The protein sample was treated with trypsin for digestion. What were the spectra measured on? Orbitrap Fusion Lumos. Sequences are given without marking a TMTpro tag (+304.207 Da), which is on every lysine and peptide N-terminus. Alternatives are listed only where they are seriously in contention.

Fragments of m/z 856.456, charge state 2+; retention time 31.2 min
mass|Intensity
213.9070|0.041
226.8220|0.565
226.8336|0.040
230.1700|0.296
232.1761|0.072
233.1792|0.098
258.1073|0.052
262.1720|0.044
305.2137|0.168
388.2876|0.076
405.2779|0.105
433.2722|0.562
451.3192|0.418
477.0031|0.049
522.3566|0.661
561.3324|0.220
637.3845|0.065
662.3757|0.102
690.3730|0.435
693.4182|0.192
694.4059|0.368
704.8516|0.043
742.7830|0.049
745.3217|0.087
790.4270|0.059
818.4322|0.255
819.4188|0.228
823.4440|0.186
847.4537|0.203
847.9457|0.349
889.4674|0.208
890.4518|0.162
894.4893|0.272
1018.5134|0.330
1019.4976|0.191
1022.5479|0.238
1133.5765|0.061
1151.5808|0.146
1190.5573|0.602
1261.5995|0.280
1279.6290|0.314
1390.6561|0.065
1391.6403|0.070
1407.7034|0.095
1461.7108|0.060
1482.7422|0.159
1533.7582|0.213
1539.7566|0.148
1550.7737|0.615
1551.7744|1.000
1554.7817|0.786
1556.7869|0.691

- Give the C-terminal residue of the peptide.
  K, lysine.

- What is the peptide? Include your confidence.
  QQEQAEGN[Deamidated]AK (confidence 99%)

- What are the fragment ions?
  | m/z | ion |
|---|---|
| 258.1073 | internal QE |
| 305.2137 | cleaved tag |
| 405.2779 | a1 |
| 433.2722 | b1 |
| 451.3192 | y1 |
| 522.3566 | y2 |
| 561.3324 | b2 |
| 637.3845 | y3 |
| 662.3757 | a3 |
| 690.3730 | b3 |
| 694.4059 | y4 |
| 818.4322 | b4 |
| 823.4440 | y5 |
| 847.4537 | prec-18^2+ |
| 847.9457 | prec-17^2+ |
| 889.4674 | b5 |
| 894.4893 | y6 |
| 1018.5134 | b6 |
| 1022.5479 | y7 |
| 1133.5765 | y8-18 |
| 1151.5808 | y8 |
| 1190.5573 | b8 |
| 1261.5995 | b9 |
| 1279.6290 | y9 |